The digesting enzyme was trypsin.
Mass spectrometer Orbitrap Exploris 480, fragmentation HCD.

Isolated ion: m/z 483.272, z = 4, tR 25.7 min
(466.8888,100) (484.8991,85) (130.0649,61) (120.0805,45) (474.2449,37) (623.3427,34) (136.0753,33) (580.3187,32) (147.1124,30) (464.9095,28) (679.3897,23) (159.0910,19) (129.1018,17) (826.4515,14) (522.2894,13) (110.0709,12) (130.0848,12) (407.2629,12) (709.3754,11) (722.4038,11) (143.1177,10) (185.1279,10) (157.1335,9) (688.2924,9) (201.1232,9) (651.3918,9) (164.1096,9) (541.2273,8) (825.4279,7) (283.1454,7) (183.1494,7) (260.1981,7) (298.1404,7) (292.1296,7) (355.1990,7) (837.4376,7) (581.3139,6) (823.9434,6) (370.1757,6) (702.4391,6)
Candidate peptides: {"IAVSAIRNPADLPWAAHK": 0.60}
Fragment assignments: 147.1124 [y1], 709.3754 [y6], 185.1279 [b2], 129.1018 [y1-H2O], 130.0848 [y1-NH3], 157.1335 [a2], 110.0709 [immonium H], 159.0910 [immonium W]